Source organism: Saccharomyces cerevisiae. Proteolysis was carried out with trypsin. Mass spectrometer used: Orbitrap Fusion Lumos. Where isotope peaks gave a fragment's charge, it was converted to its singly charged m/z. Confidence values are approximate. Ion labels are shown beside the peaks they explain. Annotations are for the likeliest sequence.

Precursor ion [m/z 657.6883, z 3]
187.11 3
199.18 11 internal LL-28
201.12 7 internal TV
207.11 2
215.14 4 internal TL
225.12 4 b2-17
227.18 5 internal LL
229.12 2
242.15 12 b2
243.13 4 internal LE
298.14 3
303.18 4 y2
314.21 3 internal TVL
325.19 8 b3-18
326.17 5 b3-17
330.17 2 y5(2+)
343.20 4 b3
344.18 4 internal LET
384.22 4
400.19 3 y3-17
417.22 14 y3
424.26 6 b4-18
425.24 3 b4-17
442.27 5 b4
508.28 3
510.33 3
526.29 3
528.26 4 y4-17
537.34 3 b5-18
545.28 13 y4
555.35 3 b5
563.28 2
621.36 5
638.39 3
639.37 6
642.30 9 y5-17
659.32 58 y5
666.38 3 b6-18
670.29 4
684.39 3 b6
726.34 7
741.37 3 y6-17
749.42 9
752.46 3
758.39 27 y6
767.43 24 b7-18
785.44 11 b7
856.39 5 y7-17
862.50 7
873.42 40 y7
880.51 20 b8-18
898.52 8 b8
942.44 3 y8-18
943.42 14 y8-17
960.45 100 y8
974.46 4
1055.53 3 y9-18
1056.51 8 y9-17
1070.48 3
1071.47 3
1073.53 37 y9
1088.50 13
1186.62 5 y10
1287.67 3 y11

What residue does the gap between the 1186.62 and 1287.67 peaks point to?
Here the gap is 101.05, a match for threonine (T) with its residue mass of 101.05.

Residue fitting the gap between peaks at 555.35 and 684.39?
Difference 129.04, in line with glutamate (E) (residue mass 129.04).

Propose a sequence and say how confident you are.
LQTVLETLLSDVNQNQR
Chance of being right: 99%